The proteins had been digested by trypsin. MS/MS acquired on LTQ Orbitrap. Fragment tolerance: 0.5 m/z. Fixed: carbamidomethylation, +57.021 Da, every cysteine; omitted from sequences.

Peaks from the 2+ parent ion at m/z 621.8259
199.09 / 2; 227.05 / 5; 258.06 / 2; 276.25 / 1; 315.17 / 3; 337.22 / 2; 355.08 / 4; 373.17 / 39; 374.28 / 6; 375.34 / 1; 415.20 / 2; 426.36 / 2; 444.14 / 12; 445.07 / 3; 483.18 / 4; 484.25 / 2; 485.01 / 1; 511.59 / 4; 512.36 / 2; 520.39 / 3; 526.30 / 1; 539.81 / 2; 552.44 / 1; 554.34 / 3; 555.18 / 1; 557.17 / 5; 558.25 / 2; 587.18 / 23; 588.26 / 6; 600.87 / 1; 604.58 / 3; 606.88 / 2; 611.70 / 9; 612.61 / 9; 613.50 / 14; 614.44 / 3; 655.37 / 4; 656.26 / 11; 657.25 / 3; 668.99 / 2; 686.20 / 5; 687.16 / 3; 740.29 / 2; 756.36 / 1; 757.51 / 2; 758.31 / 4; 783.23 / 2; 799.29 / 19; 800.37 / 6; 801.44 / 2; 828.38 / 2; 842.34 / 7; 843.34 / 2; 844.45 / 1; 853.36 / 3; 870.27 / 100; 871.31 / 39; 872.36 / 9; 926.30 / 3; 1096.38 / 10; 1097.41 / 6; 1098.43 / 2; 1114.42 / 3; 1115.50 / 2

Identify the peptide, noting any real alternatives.
SGNRGDVLAPEK
Probability correct: 0.99

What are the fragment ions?
373.17 (y3), 444.14 (y4), 557.17 (y5), 656.26 (y6), 587.18 (b6), 686.20 (b7), 799.29 (b8), 870.27 (b9), 1096.38 (b11), 355.08 (y3-H2O), 853.36 (b9-NH3), 842.34 (a9), 613.50 (parent-NH3++), 374.28 (y3 13C), 445.07 (y4 13C), 558.25 (y5 13C), 588.26 (b6 13C), 657.25 (y6 13C), 687.16 (b7 13C), 800.37 (b8 13C), 871.31 (b9 13C), 1097.41 (b11 13C)

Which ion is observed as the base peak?
That peak, m/z 870.27, is b9: the first 9 residues (SGNRGDVLA), charge 1+.

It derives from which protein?
TonB-dependent receptor BfrD (bfrD, A0ABM9IQM6, Ralstonia pickettii), residues 552 to 563; the same sequence is also encoded elsewhere (other genes: 3).